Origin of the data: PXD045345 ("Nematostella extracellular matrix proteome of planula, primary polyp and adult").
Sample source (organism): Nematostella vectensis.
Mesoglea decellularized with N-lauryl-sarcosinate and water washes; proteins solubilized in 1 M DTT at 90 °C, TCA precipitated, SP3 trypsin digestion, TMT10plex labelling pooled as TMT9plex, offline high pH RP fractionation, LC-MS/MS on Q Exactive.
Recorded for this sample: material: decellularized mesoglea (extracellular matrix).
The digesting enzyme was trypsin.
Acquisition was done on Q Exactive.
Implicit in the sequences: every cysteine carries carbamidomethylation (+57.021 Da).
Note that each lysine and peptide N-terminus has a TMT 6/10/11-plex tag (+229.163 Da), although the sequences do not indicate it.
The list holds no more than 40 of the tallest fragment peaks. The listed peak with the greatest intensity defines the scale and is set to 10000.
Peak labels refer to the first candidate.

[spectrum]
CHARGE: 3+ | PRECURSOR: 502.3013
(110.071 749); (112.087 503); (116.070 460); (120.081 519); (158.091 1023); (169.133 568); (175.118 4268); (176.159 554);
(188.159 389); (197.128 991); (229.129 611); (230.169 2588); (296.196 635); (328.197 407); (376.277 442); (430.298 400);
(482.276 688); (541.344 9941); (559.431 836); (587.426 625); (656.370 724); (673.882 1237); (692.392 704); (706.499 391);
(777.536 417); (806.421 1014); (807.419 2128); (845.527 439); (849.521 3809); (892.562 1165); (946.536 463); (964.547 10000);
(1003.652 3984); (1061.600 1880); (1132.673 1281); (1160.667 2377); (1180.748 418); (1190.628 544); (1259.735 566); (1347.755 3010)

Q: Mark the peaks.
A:
175.118 y1 +R
541.344 y5
656.370 y6 +D
587.426 b1 +K
849.521 b3 +FD
964.547 b4 +D
1061.600 b5 +P
1160.667 b6 +V
1259.735 b7 +V
158.091 y1-NH3
229.129 y2-NH3
328.197 y3-NH3
946.536 b4-H2O
559.431 a1
706.499 a2
1132.673 a6
169.133 int. PV-CO
197.128 int. PV
296.196 int. PVV
112.087 R-NH3 immonium
120.081 F immonium
230.169 intact tag

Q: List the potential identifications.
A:
#1 KFDDPVVAR | 99%

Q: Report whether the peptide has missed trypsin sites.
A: Missed cleavages: 1; C-terminal to K1.

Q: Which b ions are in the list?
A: b1, b3, b4, b5, b6 and b7.

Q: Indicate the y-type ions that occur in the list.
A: y1, y5 and y6.